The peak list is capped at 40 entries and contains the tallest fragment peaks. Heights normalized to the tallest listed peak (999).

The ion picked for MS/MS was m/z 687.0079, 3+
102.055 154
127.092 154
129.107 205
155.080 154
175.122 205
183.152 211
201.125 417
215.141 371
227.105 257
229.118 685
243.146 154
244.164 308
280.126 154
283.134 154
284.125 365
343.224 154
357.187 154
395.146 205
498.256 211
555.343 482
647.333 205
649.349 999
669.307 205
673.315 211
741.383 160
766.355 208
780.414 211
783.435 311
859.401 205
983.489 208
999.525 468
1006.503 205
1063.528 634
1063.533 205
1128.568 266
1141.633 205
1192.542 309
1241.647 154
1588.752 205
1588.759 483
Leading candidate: VEIEGPELEGPEGGFKM[+15.9949]PK
Estimated confidence: 45%
Competing matches: VEIEGPEIEGPEGGFKM[+15.9949]PK (prob. 45%)
Neutral mass: 2058.002 Da
Fragment assignments, assuming the first: 649.349 [y5-NH3], 229.118 [b2], 1063.528 [y10], 1588.759 [y15], 999.525 [y10-CH4SO], 201.125 [a2], 284.125 [int(EGP)], 244.164 [y2], 1128.568 [y11-CH4SO], 780.414 [y7], 859.401 [y16++], 1006.503 [y9], 1241.647 [y12-CH4SO], 102.055 [E immonium]

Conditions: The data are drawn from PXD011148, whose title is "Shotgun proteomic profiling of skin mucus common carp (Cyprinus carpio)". Sample species: Cyprinus carpio. The sample: material: skin mucus; treatment: non-exposed control; group: non-exposed control. The digestion used trypsin. Measurements were performed with TripleTOF 5600 as the instrument.